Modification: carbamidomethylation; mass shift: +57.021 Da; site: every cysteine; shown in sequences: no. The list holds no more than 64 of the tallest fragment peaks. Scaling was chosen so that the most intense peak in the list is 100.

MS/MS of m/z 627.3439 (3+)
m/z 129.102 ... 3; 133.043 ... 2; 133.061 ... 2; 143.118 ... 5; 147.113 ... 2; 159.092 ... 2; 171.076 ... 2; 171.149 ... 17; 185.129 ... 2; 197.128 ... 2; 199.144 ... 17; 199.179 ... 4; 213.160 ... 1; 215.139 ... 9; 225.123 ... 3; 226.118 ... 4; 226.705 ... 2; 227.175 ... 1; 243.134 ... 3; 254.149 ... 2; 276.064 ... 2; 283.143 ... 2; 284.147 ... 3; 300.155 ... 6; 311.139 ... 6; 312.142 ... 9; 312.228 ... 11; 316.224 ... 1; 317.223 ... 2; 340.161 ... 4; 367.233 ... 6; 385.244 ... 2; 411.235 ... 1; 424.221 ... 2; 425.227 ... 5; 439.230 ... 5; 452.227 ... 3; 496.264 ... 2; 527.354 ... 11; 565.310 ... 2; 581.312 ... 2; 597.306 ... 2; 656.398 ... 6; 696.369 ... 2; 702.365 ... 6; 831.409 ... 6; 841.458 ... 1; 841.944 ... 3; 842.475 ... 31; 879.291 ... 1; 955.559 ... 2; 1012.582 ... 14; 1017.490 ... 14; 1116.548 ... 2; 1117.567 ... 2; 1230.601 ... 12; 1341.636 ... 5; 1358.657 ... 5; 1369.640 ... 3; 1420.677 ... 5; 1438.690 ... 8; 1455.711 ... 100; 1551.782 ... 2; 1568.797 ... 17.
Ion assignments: 159.092 -> imm W, 171.149 -> a2, 199.144 -> b2, 199.179 -> int. IL-CO, 213.160 -> int. VI, 226.118 -> int. PQ, 227.175 -> int. IL, 312.228 -> b3, 340.161 -> int. PQN, 439.230 -> int. PQNV, 452.227 -> y3, 565.310 -> y4, 702.365 -> y5, 831.409 -> y6, 1017.490 -> y7, 1116.548 -> y8, 1230.601 -> y9, 1341.636 -> y10-NH3, 1358.657 -> y10, 1438.690 -> y11-NH3, 1455.711 -> y11, 1551.782 -> y12-NH3, 1568.797 -> y12
Shortlist:
#1 VVILPQNVWEHLYNR - almost certain, 99%
Modifications: none
Elemental formula: C88H134N24O22
Calculated mass: 1879.0105 Da
Mass error: -0.3 ppm
Protein's organism: Homo sapiens
Cleavage: one end was not made by the enzyme

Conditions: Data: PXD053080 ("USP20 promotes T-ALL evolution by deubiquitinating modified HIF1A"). In terms of species, the sample is from Homo sapiens. Protease: trypsin. Analysis was carried out on Orbitrap Exploris 480. Fragments with a clear isotope pattern were recalculated as singly charged ions.